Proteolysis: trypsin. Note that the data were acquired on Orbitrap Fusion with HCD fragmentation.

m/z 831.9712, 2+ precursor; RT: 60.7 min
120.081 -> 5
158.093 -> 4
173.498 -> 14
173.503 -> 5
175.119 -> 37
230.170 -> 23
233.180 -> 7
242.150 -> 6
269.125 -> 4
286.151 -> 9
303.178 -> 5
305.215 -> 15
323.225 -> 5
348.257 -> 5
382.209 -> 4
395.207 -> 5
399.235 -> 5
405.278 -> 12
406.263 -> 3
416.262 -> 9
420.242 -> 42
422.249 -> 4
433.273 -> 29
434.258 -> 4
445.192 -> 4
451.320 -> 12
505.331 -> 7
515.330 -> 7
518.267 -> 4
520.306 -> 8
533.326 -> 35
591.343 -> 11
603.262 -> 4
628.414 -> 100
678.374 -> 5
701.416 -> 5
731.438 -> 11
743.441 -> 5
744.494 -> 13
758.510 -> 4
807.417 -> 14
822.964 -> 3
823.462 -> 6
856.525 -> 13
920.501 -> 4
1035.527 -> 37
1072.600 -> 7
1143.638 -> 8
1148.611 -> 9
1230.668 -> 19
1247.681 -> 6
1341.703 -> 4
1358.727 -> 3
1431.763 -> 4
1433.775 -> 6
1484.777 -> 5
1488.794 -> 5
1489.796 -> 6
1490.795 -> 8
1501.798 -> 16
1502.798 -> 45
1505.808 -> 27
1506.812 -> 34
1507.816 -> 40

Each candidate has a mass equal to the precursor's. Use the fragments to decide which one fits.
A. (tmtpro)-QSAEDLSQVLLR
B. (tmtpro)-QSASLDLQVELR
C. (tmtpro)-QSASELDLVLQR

C, (tmtpro)-QSASELDLVLQR.

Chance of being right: 99%
Annotated peaks: 158.09 y1-NH3; 175.12 y1; 242.15 LQ internal; 286.15 y2-NH3; 303.18 y2; 305.22 cleaved tag; 399.24 y3-NH3; 405.28 a1; 416.26 y3; 433.27 b1; 445.19 SELD internal; 515.33 y4; 520.31 b2; 591.34 b3; 628.41 y5; 678.37 b4; 743.44 y6; 807.42 b5; 822.96 p-H2O²⁺; 823.46 p-NH3²⁺; 856.53 y7; 920.50 b6; 1035.53 b7; 1072.60 y9; 1143.64 y10; 1148.61 b8; 1230.67 y11; 1247.68 b9